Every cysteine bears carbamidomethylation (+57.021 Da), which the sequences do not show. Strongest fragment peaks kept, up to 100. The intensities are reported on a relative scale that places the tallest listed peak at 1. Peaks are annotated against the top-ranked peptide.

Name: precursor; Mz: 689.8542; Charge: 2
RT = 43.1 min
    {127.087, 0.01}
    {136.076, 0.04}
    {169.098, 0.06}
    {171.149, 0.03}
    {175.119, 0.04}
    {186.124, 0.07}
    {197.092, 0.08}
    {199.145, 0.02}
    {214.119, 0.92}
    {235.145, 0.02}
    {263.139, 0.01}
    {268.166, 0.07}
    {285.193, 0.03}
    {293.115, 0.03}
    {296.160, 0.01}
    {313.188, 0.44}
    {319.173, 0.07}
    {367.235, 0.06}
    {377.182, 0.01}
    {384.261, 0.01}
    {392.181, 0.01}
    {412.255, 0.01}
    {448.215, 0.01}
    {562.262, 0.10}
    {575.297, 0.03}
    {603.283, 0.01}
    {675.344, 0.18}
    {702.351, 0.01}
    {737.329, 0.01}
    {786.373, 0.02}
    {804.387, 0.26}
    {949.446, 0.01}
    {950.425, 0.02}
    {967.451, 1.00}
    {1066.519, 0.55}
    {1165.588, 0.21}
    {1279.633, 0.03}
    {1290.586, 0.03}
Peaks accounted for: 136.076 -> imm(Y) | 171.149 -> int VV-28 | 175.119 -> y1 | 186.124 -> a2 | 197.092 -> b2-17 | 199.145 -> int VV | 214.119 -> b2 | 235.145 -> int VY-28 | 263.139 -> int VY | 285.193 -> a3 | 293.115 -> int YE | 296.160 -> b3-17 | 313.188 -> b3 | 319.173 -> y3 | 384.261 -> a4 | 392.181 -> int VYE | 412.255 -> b4 | 448.215 -> y4 | 562.262 -> y5 | 675.344 -> y6 | 786.373 -> y7-18 | 804.387 -> y7 | 949.446 -> y8-18 | 950.425 -> y8-17 | 967.451 -> y8 | 1066.519 -> y9 | 1165.588 -> y10 | 1279.633 -> y11
Top hit: VNVVYEINEGSR
Match probability: 0.99
Mods: none | Chemical formula: C59H95N17O21 | Calculated mass: 1377.6888 Da | Error: +3.6 ppm | Share of listed intensity explained: 94% | Backbone bonds with an ion: 10 of 11 | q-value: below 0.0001 | Taxon: Brucella abortus

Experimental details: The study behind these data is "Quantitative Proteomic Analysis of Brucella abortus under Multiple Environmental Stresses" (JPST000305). The analysed material came from Brucella abortus. Recorded for this sample: strain: 104-M; material: cells. The enzyme used for digestion was trypsin. Tandem mass spectra were obtained on Q Exactive.